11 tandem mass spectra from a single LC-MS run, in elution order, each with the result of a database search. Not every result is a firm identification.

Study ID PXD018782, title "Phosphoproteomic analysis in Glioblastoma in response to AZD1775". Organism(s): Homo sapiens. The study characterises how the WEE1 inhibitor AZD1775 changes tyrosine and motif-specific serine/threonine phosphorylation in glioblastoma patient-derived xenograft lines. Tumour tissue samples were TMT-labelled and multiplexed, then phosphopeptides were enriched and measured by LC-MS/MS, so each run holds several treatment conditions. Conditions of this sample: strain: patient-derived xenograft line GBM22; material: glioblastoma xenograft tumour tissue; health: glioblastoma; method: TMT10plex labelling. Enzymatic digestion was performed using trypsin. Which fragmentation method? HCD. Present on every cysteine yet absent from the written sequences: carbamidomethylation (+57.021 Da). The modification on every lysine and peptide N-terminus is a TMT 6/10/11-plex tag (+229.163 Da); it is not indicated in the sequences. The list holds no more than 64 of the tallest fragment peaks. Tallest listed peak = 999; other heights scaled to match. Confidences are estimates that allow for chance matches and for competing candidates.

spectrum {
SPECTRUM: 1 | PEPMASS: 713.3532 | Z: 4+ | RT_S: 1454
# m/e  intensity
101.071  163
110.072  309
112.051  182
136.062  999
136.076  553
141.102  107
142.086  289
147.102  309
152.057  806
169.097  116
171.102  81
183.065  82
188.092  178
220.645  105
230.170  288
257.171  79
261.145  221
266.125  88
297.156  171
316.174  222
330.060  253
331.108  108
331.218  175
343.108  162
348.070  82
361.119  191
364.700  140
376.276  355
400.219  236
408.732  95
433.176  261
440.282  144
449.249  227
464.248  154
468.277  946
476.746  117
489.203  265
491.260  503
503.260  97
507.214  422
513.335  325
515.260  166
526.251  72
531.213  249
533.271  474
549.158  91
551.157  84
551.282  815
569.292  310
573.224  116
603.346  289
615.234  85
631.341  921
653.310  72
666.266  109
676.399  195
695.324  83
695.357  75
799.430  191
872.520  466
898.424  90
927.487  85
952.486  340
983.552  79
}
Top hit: THYPAQQGEY(ph)QTHQPVYHK (90%) / THYPAQQGEYQT(ph)HQPVYHK (5%)
The site of the modification is ambiguous.
Protein match: BAG family molecular chaperone regulator 3 (BAG3, O95817)
Position in protein: 231-249
Organism: Homo sapiens
Marked peaks, assuming the first: 101.071 = Imm-Q; 110.072 = Imm-H; 136.076 = Imm-Y; 230.170 = whole tag; 257.171 = y2(2+); 297.156 = internal-PAQ; 316.174 = b3(2+); 331.218 = b1; 364.700 = b4(2+); 376.276 = y1; 400.219 = b5(2+); 440.282 = a2; 464.248 = b6(2+); 468.277 = b2; 513.335 = y2; 603.346 = a3; 631.341 = b3; 676.399 = y3; 799.430 = b5; 872.520 = y5; 898.424 = y12(2+); 927.487 = b6; 983.552 = y6-NH3

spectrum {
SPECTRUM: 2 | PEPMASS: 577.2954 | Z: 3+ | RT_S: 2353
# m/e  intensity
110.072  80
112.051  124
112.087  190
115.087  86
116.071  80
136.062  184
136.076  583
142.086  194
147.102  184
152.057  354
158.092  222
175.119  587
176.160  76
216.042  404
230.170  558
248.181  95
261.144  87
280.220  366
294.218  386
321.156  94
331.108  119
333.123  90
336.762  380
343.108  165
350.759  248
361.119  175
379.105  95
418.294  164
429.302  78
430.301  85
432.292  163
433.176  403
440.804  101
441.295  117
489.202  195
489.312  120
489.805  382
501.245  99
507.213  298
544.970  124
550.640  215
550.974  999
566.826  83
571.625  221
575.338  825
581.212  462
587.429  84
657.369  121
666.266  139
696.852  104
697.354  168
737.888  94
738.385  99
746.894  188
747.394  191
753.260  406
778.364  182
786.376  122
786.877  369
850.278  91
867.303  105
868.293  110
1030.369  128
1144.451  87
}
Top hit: KIYNGDY(ph)YR (95%) / KIYNGDYY(ph)R (5%)
The site of the modification is ambiguous.
Protein match: Tyrosine-protein kinase receptor UFO (AXL, P30530)
Position in protein: 696-704
Organism: Homo sapiens
Marked peaks, assuming the first: 112.087 = Imm-R-NH3; 136.076 = Imm-Y; 158.092 = y1-NH3; 175.119 = y1; 216.042 = Imm-Y(ph); 230.170 = whole tag; 294.218 = b1(2+); 321.156 = y2-NH3; 350.759 = b2(2+); 432.292 = b3(2+); 489.312 = b4(2+); 566.826 = b6-NH3(2+); 571.625 = precursor-NH3(3+); 575.338 = b6(2+); 581.212 = y3; 587.429 = b1; 696.852 = b7(2+); 697.354 = b7(2+) 13C; 753.260 = y5; 850.278 = y6-NH3; 867.303 = y6; 1030.369 = y7

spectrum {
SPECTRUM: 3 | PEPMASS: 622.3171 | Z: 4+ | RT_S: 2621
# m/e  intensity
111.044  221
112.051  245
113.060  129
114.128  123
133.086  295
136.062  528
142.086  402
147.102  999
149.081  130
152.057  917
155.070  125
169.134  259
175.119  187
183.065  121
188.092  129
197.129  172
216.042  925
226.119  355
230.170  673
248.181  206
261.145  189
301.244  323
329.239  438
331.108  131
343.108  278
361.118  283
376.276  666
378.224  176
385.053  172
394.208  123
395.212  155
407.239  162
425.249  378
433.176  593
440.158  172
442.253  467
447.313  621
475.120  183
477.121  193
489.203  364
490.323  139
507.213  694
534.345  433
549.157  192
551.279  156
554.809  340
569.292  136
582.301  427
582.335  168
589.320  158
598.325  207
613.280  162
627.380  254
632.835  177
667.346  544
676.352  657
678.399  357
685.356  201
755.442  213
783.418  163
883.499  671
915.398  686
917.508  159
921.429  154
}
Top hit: FIHQQPQSSSPVY(ph)GSSAK (98%)
Protein match: Paxillin (PXN, P49023)
Position in protein: 76-93
Organism: Homo sapiens
Marked peaks: 216.042 = Imm-Y(ph); 230.170 = whole tag; 376.276 = y1; 378.224 = b4(2+); 440.158 = internal-PVY(ph); 442.253 = b5(2+); 447.313 = y2; 475.120 = internal-Y(ph)GSS; 490.323 = b2; 534.345 = y3; 554.809 = b7(2+); 589.320 = b8-H2O(2+); 598.325 = b8(2+); 627.380 = b3; 632.835 = b9-H2O(2+); 676.352 = b10-H2O(2+); 678.399 = y5; 685.356 = b10(2+); 755.442 = b4; 783.418 = b12(2+); 883.499 = b5; 921.429 = y6

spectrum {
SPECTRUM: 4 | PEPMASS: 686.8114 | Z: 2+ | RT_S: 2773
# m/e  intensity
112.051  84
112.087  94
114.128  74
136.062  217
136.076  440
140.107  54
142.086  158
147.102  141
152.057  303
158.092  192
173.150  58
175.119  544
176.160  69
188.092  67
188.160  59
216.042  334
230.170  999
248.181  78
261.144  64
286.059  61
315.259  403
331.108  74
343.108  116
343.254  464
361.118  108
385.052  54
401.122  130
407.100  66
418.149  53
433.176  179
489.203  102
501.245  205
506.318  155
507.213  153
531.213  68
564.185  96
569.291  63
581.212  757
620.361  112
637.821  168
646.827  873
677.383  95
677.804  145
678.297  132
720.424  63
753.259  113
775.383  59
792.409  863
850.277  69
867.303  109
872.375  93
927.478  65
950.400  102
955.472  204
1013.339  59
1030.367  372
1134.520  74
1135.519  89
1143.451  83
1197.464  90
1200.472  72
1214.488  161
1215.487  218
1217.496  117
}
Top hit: IYNGDYY(ph)R (99%)
Protein match: Tyrosine-protein kinase receptor UFO (AXL, P30530)
Position in protein: 697-704
Organism: Homo sapiens
Marked peaks: 112.087 = Imm-R-NH3; 136.076 = Imm-Y; 158.092 = y1-NH3; 175.119 = y1; 216.042 = Imm-Y(ph); 230.170 = whole tag; 315.259 = a1; 343.254 = b1; 401.122 = y2-NH3; 407.100 = internal-YY(ph); 418.149 = y2; 506.318 = b2; 564.185 = y3-NH3; 581.212 = y3; 620.361 = b3; 637.821 = precursor-H3PO4(2+); 677.383 = b4; 677.804 = precursor-H2O(2+); 678.297 = precursor-NH3(2+); 753.259 = y5; 775.383 = b5-NH3; 792.409 = b5; 850.277 = y6-NH3; 867.303 = y6; 927.478 = a6; 955.472 = b6; 1013.339 = y7-NH3; 1030.367 = y7

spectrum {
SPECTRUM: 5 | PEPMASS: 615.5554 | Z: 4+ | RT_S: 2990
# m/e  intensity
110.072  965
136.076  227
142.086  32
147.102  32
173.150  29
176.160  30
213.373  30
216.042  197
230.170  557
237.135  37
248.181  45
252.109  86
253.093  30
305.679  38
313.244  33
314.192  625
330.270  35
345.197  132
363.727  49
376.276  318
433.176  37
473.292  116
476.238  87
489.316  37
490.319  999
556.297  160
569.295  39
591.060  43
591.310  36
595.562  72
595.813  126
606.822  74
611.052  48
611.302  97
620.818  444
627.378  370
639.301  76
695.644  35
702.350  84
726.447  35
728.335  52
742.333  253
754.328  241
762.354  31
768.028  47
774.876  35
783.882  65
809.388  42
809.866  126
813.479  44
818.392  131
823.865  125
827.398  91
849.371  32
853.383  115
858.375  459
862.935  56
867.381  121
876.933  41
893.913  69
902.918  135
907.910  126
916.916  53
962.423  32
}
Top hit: DMYDKEY(ph)YSVHNK (55%) / DMYDKEYY(ph)SVHNK (45%)
The site of the modification is ambiguous.
Protein match: Hepatocyte growth factor receptor (MET, P08581)
Position in protein: 1228-1240
Organism: Homo sapiens
Marked peaks, assuming the first: 110.072 = Imm-H; 136.076 = Imm-Y; 216.042 = Imm-Y(ph); 230.170 = whole tag; 237.135 = internal-VH; 252.109 = internal-HN; 305.679 = y3-NH3(2+); 314.192 = y3(2+); 345.197 = b1; 363.727 = y4(2+); 376.276 = y1; 473.292 = y2-NH3; 476.238 = b2; 490.319 = y2; 556.297 = b5(2+); 569.295 = y9(3+); 591.060 = precursor-H3PO4(4+); 591.310 = precursor-H3PO4(4+) 13C; 611.052 = precursor-H2O(4+); 611.302 = precursor-NH3(4+); 620.818 = b6(2+); 627.378 = y3; 639.301 = b3; 726.447 = y4; 742.333 = b7(2+); 754.328 = b4; 813.479 = y5; 823.865 = b8(2+); 858.375 = b9-H2O(2+); 867.381 = b9(2+); 907.910 = b10-H2O(2+); 916.916 = b10(2+)

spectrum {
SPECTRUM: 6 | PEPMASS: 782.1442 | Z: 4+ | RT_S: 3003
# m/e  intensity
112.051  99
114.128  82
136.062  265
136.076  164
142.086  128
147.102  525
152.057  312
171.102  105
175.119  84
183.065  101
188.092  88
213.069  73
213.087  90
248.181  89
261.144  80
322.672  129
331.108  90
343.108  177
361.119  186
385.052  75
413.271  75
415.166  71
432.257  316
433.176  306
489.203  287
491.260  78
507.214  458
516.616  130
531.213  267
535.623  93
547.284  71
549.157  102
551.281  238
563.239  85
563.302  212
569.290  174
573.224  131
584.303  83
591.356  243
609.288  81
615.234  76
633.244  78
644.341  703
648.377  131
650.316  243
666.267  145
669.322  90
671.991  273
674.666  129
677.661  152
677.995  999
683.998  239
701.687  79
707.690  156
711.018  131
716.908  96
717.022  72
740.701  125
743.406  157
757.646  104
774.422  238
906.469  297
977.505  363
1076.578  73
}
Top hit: KTHIQDNHDGTY(ph)TVAYVPDVTGR (95%)
Protein match: Filamin-A (FLNA, P21333)
Position in protein: 1593-1615
Organism: Homo sapiens
Marked peaks: 136.076 = Imm-Y; 175.119 = y1; 322.672 = y6(2+); 413.271 = b3(2+); 432.257 = y4; 516.616 = b9(3+); 535.623 = b10(3+); 547.284 = y5; 591.356 = b6(2+); 644.341 = y6; 648.377 = b7(2+); 650.316 = b12(3+); 683.998 = b13(3+); 716.908 = b8(2+); 717.022 = b14(3+); 740.701 = b15(3+); 743.406 = y7; 757.646 = precursor-H3PO4(4+); 774.422 = b9(2+); 906.469 = y8; 977.505 = y9; 1076.578 = y10

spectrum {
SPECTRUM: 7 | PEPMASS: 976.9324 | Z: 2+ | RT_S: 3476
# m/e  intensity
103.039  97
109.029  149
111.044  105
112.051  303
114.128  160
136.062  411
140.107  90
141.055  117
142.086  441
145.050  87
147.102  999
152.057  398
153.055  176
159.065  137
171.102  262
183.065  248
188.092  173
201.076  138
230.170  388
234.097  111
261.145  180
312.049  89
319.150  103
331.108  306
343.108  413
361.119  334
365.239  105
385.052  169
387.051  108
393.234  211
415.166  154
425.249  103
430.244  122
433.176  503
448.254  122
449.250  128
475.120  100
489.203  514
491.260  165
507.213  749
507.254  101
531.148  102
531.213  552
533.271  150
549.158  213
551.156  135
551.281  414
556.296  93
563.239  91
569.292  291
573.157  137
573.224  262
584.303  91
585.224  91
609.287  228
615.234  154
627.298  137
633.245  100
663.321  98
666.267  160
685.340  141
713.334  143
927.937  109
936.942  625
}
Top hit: YYEGY(ph)YAAGPGYGGR (55%) / YYEGYY(ph)AAGPGYGGR (30%)
The site of the modification is ambiguous.
Protein match: Lipoma-preferred partner (LPP, Q93052)
Position in protein: 296-310
Organism: Homo sapiens
Marked peaks, assuming the first: 230.170 = whole tag; 365.239 = a1; 393.234 = b1; 556.296 = b2; 663.321 = y7; 685.340 = b3; 927.937 = precursor-H3PO4(2+)

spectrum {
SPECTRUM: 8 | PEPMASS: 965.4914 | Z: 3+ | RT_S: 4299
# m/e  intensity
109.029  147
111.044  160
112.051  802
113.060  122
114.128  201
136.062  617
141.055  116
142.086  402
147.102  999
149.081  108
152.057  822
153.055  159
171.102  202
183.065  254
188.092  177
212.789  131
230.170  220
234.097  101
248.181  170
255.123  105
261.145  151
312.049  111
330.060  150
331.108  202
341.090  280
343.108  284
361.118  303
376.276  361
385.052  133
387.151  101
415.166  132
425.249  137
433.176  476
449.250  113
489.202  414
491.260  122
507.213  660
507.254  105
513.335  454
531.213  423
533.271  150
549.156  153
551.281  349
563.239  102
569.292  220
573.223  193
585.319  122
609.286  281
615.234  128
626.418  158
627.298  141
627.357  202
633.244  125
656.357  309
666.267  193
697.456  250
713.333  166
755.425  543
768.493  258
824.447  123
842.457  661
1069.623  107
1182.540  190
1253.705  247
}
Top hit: GGPGSAVSPY(ph)PTFNPSSDVAALHK (98%)
Protein match: Annexin A1 (ANXA1, P04083)
Position in protein: 30-53
Organism: Homo sapiens
Marked peaks: 230.170 = whole tag; 376.276 = y1; 387.151 = internal-PSSD; 513.335 = y2; 585.319 = b5; 626.418 = y3; 627.357 = y10(2+); 656.357 = b6; 697.456 = y4; 755.425 = b7; 768.493 = y5; 824.447 = b8-H2O; 842.457 = b8; 1069.623 = y8; 1182.540 = b10; 1253.705 = y10

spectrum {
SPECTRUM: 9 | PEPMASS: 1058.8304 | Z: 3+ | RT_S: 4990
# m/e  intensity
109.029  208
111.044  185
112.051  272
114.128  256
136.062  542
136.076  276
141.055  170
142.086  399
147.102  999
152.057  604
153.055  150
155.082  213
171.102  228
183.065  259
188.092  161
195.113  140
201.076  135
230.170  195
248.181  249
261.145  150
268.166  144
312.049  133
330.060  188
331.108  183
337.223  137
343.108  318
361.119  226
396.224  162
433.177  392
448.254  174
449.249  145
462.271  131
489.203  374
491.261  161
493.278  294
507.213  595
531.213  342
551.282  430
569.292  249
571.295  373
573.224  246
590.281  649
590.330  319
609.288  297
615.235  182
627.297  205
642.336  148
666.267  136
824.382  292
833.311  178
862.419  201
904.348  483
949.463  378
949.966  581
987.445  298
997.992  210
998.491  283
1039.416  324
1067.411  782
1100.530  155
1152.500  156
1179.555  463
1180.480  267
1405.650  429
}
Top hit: GGMDY(ph)AYIPPPGLQPEPGYGYAPNQGR (90%)
Protein match: Lipoma-preferred partner (LPP, Q93052)
Position in protein: 269-295
Organism: Homo sapiens
Marked peaks: 136.076 = Imm-Y; 230.170 = whole tag; 268.166 = internal-PGL; 396.224 = internal-PGLQ; 462.271 = internal-PPPGL; 493.278 = internal-PPGLQ; 571.295 = y5; 590.281 = b4; 590.330 = internal-PPPGLQ; 642.336 = y6; 833.311 = b5; 862.419 = y8; 904.348 = b6; 949.463 = y18(2+); 949.966 = y18(2+) 13C; 997.992 = y19(2+); 998.491 = y19(2+) 13C; 1039.416 = a7; 1067.411 = b7; 1179.555 = y11; 1405.650 = y13

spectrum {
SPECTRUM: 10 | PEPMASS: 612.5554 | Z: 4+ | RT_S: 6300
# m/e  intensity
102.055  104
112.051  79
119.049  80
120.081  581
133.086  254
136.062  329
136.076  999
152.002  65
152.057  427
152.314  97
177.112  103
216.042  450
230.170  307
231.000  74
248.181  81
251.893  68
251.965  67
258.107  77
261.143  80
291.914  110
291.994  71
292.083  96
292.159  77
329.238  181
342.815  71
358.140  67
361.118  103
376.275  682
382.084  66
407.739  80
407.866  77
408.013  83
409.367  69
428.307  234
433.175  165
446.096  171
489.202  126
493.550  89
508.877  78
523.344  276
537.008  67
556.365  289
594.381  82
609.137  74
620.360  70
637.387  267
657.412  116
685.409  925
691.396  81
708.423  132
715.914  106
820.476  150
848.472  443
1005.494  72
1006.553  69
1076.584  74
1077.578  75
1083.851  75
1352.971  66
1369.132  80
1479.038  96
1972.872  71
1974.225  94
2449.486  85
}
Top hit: VVQEYIDAFSDY(ph)ANFK (80%) / VVQEYIDAFS(ph)DYANFK (20%)
The site of the modification is ambiguous.
Protein match: Receptor-type tyrosine-protein phosphatase alpha (PTPRA, P18433)
Position in protein: 787-802
Organism: Homo sapiens
Marked peaks, assuming the first: 102.055 = Imm-E; 120.081 = Imm-F; 136.076 = Imm-Y; 216.042 = Imm-Y(ph); 230.170 = whole tag; 258.107 = internal-QE; 329.238 = b1; 376.275 = y1; 428.307 = b2; 446.096 = internal-SDY(ph); 523.344 = y2; 556.365 = b3; 620.360 = y3-NH3; 637.387 = y3; 657.412 = a4; 685.409 = b4; 691.396 = y4-NH3; 708.423 = y4; 820.476 = a5; 848.472 = b5; 1076.584 = b7

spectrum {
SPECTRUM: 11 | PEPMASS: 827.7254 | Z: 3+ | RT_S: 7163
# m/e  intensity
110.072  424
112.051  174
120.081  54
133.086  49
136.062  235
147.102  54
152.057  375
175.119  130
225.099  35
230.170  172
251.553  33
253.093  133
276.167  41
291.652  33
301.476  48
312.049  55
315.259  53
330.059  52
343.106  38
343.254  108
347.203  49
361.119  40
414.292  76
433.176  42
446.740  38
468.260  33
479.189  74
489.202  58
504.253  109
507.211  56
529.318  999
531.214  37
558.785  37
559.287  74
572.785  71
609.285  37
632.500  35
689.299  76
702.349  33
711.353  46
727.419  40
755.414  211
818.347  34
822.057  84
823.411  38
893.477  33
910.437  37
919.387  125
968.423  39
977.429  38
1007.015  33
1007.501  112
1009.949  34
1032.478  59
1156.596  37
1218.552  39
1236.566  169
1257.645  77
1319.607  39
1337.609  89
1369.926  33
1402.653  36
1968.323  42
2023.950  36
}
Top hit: IADPEHDHTGFLTEY(ph)VATR (99%)
Protein match: Mitogen-activated protein kinase 3 (MAPK3, P27361)
Position in protein: 190-208
Organism: Homo sapiens
Marked peaks: 110.072 = Imm-H; 120.081 = Imm-F; 175.119 = y1; 225.099 = internal-HD-CO; 230.170 = whole tag; 253.093 = internal-HD; 276.167 = y2; 315.259 = a1; 343.106 = internal-Y(ph)V; 343.254 = b1; 347.203 = y3; 414.292 = b2; 446.740 = b6(2+); 479.189 = internal-DPEH; 504.253 = b7(2+); 529.318 = b3; 572.785 = b8(2+); 689.299 = y5; 727.419 = a5; 755.414 = b5; 818.347 = y6; 822.057 = precursor-NH3(3+); 823.411 = b13-H2O(2+); 919.387 = y7; 968.423 = y16-NH3(2+); 1007.501 = b7; 1032.478 = y8; 1218.552 = y10-H2O; 1236.566 = y10; 1319.607 = y11-H2O; 1337.609 = y11